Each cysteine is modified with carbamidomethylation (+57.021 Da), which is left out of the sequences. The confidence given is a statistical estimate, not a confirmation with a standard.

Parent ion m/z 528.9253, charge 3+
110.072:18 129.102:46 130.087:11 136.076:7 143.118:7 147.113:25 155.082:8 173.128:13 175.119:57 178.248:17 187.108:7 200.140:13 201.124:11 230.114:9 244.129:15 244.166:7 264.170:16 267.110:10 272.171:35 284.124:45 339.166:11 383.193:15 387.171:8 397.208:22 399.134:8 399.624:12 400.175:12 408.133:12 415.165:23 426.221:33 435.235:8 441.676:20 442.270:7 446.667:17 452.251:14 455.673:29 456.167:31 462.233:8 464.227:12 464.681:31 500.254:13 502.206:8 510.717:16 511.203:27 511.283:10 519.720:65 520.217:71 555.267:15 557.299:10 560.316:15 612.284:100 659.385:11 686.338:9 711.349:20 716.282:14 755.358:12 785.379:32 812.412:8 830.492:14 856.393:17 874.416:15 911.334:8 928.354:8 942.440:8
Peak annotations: [(175.119, "y1"), (426.221, "y4"), (555.267, "y5"), (612.284, "y6"), (711.349, "y7"), (812.412, "y8"), (442.270, "b4"), (557.299, "b5"), (686.338, "b6"), (874.416, "b8"), (755.358, "b7-H2O"), (856.393, "b8-H2O"), (110.072, "H immonium")]
Rank 1: KEALN[+0.9840]ESTVGEGGHR
Confidence: 98%
Precursor mass error: +0.1 ppm; Backbone bonds with an ion: 9 of 14; Precursor neutral mass: 1583.754 Da

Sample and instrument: Sample: Moorella thermoacetica ATCC 39073. Experimental condition: strain: ATCC 39073. enzyme=trypsin. Instrument = Orbitrap Fusion Lumos; fragmentation = HCD.